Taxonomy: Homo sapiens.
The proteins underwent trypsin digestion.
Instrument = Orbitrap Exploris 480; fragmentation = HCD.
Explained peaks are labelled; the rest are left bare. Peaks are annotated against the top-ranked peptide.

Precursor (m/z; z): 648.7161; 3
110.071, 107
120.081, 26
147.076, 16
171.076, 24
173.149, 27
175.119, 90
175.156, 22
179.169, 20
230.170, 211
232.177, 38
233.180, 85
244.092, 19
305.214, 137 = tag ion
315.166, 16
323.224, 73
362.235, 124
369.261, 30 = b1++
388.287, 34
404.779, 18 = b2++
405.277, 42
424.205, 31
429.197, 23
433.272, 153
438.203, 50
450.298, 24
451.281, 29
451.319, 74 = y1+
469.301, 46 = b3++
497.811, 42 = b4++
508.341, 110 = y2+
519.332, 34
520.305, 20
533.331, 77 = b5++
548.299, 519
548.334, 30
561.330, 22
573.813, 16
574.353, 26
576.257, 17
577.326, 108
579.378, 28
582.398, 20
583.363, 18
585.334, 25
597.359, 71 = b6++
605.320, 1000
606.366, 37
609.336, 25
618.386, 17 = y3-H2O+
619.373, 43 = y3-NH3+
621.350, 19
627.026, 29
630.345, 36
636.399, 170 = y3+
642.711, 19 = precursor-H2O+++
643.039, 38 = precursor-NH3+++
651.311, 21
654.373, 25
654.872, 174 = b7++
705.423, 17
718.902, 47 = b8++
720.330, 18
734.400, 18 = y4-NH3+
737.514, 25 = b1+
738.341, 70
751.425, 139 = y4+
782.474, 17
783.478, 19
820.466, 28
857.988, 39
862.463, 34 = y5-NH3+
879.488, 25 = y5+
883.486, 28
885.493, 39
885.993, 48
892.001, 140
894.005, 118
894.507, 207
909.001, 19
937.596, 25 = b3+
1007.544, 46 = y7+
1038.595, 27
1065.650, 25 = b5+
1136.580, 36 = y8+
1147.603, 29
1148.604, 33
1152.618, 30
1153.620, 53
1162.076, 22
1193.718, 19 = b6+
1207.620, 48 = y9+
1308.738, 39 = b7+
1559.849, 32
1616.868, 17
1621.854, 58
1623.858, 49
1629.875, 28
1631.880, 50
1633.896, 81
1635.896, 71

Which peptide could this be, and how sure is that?
[+304.2071]-K[+304.2071]AEGAQN[+0.9840]QGK[+304.2071]
Posterior probability: 99%
Competing matches: n/a

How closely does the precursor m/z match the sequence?
Error in ppm: +0.4 (calculated m/z 648.7159).

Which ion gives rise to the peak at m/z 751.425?
m/z 751.425, ion y4+, the last 4 residues (NQGK), charge 1+.